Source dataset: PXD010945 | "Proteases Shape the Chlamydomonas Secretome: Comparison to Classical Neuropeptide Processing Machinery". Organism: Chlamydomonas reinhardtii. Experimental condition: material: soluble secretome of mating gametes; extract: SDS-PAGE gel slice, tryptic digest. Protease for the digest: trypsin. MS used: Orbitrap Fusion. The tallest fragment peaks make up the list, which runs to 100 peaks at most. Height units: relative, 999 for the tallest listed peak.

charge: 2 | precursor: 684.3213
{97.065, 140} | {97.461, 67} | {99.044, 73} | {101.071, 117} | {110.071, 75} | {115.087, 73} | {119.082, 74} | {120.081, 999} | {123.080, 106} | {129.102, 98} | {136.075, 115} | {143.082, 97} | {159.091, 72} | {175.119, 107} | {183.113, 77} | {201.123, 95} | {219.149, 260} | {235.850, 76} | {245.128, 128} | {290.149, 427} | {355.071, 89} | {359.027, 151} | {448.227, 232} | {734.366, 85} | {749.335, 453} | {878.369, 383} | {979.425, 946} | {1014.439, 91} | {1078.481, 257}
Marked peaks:
- 175.12: y1 +R
- 448.23: y3 +SW
- 749.34: y5 +WD
- 878.37: y6 +E
- 979.43: y7 +T
- 1078.48: y8 +V
- 143.08: b2 +AA
- 290.15: b3 +F
- 115.09: a2
- 183.11: VT-H2O internal
- 201.12: VT internal
- 120.08: F immonium
- 159.09: W immonium
Ranked matches:
- AAFVTEWDSWR (prob. 99%)
Mods: none | Formula: C64H86N16O18 | Backbone bonds with an ion: 7 of 10 | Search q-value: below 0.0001 | Protein: FAD-binding FR-type domain-containing protein (CHLRE_09g401515v5, A0A2K3DF08) | Taxon: Chlamydomonas reinhardtii